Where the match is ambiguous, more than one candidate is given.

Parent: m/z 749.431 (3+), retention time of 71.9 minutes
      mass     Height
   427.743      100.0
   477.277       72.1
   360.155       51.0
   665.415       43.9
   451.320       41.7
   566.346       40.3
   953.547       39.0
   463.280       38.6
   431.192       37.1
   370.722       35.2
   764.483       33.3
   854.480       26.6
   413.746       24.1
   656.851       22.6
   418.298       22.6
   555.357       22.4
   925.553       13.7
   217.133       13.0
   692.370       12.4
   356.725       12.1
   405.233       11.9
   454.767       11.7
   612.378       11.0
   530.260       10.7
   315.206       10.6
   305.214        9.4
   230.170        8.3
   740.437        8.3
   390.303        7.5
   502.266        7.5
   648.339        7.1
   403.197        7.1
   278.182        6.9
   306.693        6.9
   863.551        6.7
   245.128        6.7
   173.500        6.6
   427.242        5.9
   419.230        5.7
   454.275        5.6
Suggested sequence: [TMTpro]-IHGQNVPFDAVVVDK[TMTpro] (99%)
Modified residues: a TMTpro tag on the N-terminus and a TMTpro tag on K15 | Monoisotopic mass: 2245.2716 Da | Share of listed intensity explained: 83% | Bond coverage: 12 of 14 | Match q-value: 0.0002 | Organism: Rattus norvegicus | Residues whose order the peaks leave open: P7-D9
What each peak is: 217.133 (internal PF-CO) | 245.128 (internal PF) | 278.182 (b2++) | 305.214 (whole tag) | 306.693 (b3++) | 360.155 (internal PFD) | 370.722 (b4++) | 390.303 (a1) | 418.298 (b1) | 419.230 (b5-NH3++) | 427.743 (b5++) | 431.192 (internal PFDA) | 451.320 (y1) | 477.277 (b6++) | 530.260 (internal PFDAV) | 555.357 (b2) | 566.346 (y2) | 612.378 (b3) | 648.339 (b9-NH3++) | 656.851 (b9++) | 665.415 (y3) | 692.370 (b10++) | 740.437 (b4) | 764.483 (y4) | 854.480 (b5) | 863.551 (y5) | 925.553 (a6) | 953.547 (b6)

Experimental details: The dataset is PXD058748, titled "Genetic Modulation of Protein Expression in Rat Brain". The sample analysed here came from Rattus norvegicus. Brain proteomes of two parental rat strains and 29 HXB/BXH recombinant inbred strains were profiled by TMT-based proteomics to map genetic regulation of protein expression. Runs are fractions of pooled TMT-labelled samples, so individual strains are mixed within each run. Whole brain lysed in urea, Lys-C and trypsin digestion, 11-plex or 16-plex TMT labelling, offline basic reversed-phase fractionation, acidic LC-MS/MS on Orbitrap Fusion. Recorded for this sample: material: whole brain. Digest: trypsin. Fragmentation: HCD; instrument: Orbitrap Fusion.